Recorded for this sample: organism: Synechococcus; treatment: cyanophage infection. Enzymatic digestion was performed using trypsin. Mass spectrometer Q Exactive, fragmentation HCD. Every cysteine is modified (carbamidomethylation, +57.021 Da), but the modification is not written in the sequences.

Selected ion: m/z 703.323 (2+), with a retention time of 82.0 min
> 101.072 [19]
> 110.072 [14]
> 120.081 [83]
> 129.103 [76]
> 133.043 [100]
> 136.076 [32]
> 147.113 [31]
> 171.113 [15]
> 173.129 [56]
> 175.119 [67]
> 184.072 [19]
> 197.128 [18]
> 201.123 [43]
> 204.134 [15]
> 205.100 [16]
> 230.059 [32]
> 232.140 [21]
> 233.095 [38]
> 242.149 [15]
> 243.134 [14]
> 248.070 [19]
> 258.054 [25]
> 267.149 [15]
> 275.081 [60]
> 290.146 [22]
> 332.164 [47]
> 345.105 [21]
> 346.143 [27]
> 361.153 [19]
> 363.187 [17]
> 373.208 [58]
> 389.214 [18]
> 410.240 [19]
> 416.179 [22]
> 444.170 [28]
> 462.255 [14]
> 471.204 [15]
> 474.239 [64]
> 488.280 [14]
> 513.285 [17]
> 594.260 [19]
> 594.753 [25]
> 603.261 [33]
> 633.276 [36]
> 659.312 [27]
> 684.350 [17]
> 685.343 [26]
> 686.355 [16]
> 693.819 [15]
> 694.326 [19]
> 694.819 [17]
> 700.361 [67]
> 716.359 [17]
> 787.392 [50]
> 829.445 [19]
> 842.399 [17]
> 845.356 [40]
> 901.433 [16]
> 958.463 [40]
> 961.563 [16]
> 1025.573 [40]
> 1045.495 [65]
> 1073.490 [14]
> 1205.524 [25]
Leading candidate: SLCSGNSPDVVDR, probability 99%
Modified residues: only the fixed ones | Formula: C55H92N18O23S | Matched intensity: 37% | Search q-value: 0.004 | Precursor neutral mass: 1404.631 Da
Fragment ions:
> 101.072 [19] = ?
> 110.072 [14] = ?
> 120.081 [83] = ?
> 129.103 [76] = ?
> 133.043 [100] = imm. C(cam)
> 136.076 [32] = ?
> 147.113 [31] = ?
> 171.113 [15] = ?
> 173.129 [56] = a2
> 175.119 [67] = y1
> 184.072 [19] = ?
> 197.128 [18] = ?
> 201.123 [43] = b2
> 204.134 [15] = ?
> 205.100 [16] = ?
> 230.059 [32] = ?
> 232.140 [21] = ?
> 233.095 [38] = ?
> 242.149 [15] = ?
> 243.134 [14] = ?
> 248.070 [19] = ?
> 258.054 [25] = ?
> 267.149 [15] = ?
> 275.081 [60] = ?
> 290.146 [22] = y2
> 332.164 [47] = ?
> 345.105 [21] = ?
> 346.143 [27] = ?
> 361.153 [19] = b3
> 363.187 [17] = ?
> 373.208 [58] = ?
> 389.214 [18] = y3
> 410.240 [19] = ?
> 416.179 [22] = ?
> 444.170 [28] = ?
> 462.255 [14] = ?
> 471.204 [15] = ?
> 474.239 [64] = ?
> 488.280 [14] = y4
> 513.285 [17] = ?
> 594.260 [19] = y11-18^2
> 594.753 [25] = y11-17^2
> 603.261 [33] = y11^2
> 633.276 [36] = ?
> 659.312 [27] = ?
> 684.350 [17] = ?
> 685.343 [26] = ?
> 686.355 [16] = ?
> 693.819 [15] = ?
> 694.326 [19] = prec-18^2
> 694.819 [17] = prec-17^2
> 700.361 [67] = y6
> 716.359 [17] = ?
> 787.392 [50] = y7
> 829.445 [19] = ?
> 842.399 [17] = ?
> 845.356 [40] = ?
> 901.433 [16] = y8
> 958.463 [40] = y9
> 961.563 [16] = ?
> 1025.573 [40] = ?
> 1045.495 [65] = y10
> 1073.490 [14] = ?
> 1205.524 [25] = y11